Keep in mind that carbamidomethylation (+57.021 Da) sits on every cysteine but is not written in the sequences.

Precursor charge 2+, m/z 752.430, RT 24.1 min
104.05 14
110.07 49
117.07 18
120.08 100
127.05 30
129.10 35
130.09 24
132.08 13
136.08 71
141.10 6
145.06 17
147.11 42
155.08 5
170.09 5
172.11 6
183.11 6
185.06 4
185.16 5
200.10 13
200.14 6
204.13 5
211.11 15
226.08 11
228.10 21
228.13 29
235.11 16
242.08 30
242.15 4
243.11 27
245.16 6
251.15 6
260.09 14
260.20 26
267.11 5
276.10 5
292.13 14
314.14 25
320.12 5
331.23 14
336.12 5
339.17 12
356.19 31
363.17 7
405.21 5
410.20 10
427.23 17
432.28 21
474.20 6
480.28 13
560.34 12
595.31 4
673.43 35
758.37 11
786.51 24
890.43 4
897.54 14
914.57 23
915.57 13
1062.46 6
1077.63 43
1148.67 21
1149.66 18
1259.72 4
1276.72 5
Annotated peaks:
* 147.11 = y1
* 260.20 = y2
* 331.23 = y3
* 432.28 = y4
* 560.34 = y5
* 673.43 = y6
* 786.51 = y7
* 914.57 = y8
* 1077.63 = y9
* 1148.67 = y10
* 1276.72 = y11
* 228.13 = b2
* 356.19 = b3
* 427.23 = b4
* 129.10 = y1-18
* 130.09 = y1-17
* 897.54 = y8-17
* 1259.72 = y11-17
* 211.11 = b2-17
* 339.17 = b3-17
* 410.20 = b4-17
* 200.14 = a2
* 172.11 = internal QA-28
* 200.10 = internal QA
* 235.11 = internal AY
* 242.15 = internal QI
* 243.11 = internal NQ
* 292.13 = internal YQ
* 314.14 = internal NQA
* 363.17 = internal QAY
* 405.21 = internal YQI
* 136.08 = Imm-Y
* 915.57 = y8 iso1
* 1149.66 = y10 iso1
Peptide matches:
#1 LNQAYQILQTALK, 0.80
#2 INQAYQILQTALK, 0.20
The sequence fits with Ile and with Leu.

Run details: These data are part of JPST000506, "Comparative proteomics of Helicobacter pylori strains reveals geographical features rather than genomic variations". Sample details: organism: Helicobacter pylori. Peptides were generated by digestion with trypsin.